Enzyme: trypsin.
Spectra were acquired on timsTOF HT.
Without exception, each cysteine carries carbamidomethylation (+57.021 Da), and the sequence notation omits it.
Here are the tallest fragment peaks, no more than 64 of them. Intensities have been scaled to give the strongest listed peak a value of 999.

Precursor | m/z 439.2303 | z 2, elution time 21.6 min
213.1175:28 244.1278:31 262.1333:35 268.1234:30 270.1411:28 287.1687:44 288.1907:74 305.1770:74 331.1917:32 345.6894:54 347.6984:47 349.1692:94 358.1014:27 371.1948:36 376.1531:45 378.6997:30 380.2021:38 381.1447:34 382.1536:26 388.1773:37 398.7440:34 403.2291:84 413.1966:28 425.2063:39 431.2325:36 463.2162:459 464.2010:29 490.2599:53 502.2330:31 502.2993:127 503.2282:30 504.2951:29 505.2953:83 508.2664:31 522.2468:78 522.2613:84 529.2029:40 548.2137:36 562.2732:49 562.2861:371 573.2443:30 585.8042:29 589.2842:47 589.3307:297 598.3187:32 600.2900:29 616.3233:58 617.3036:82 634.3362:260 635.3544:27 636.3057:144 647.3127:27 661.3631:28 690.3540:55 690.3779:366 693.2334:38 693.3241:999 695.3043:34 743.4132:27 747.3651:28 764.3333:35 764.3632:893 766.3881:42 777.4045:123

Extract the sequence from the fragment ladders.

Precursor (2+) at m/z 439.2303: neutral mass 876.446 Da.

y ladder from the C-terminus, baseline water + proton = 19.018:
y 349.1692: +330.1514 = a stretch of undetermined residues
y 463.2162: +114.0470 = N
y 562.2861: +99.0699 = V
y 693.3241: +131.0380 = M
y 764.3632: +71.0391 = A
The whole peptide (MH+) lies 113.09 above the last y ion, matching L/I

That gives LAMVN(330.1514 Da); these steps do not settle the rest. Mass does not tell L from I, so L stands for either.

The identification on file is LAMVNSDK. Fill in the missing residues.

SDK accounts for the 330.1514 gap (calc. 330.154).
Total: 876.438 Da calculated, 876.446 Da from the precursor.

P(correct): 98%
Identified fragments:
244.1278  y2-18
349.1692  y3
463.2162  y4
562.2861  y5
616.3233  b6
693.3241  y6
764.3632  y7